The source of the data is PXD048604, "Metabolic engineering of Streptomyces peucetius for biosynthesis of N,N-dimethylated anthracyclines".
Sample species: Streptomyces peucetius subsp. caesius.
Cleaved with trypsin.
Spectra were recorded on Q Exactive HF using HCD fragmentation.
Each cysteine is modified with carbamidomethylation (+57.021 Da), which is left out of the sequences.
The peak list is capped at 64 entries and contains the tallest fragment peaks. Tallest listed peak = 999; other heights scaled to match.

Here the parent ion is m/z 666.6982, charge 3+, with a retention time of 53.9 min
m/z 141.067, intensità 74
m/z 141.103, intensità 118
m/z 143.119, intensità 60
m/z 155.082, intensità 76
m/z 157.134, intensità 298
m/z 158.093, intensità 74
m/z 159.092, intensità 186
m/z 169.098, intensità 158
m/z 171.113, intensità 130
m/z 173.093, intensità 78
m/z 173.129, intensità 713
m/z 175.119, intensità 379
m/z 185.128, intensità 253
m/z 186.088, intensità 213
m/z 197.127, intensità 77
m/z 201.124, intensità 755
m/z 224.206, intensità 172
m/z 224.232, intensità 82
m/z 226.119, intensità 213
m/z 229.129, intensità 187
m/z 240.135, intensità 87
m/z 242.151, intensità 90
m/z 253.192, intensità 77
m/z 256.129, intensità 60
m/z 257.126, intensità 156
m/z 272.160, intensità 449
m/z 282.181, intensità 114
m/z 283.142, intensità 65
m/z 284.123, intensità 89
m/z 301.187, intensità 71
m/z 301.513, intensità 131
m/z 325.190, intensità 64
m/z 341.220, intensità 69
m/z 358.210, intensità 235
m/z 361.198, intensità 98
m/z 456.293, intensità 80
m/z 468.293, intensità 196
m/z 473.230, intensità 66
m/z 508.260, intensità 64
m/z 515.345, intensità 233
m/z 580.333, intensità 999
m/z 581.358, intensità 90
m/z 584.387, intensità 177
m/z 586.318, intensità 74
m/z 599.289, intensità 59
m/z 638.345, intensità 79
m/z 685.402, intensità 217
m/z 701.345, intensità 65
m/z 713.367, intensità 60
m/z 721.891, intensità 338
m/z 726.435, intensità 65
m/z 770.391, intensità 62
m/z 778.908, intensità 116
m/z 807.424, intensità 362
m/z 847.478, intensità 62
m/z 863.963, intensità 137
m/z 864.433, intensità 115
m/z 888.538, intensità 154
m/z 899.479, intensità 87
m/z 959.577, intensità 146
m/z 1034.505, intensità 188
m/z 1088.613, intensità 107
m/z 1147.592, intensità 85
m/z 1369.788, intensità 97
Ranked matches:
- SLAIGNPADGPYVLDIARR (highly likely, 90%)
PTMs: none | Elemental formula: C88H144N26O27 | Calculated monoisotopic mass: 1997.0694 Da | Explained intensity: 56% | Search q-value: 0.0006 | Organism: Streptomyces peucetius
Marked peaks:
175.119,y1
515.345,y4
580.333,y10++
721.891,y13++
778.908,y14++
807.424,y15++
863.963,y16++
899.479,y17++
201.124,b2
272.160,b3
158.093,y1-NH3
173.129,a2
141.103,internal PA-CO
143.119,internal IG-CO
155.082,internal GP
157.134,internal LA-CO
169.098,internal PA
171.113,internal IG
185.128,internal LA
242.151,internal AIG
283.142,internal NPA
284.123,internal PAD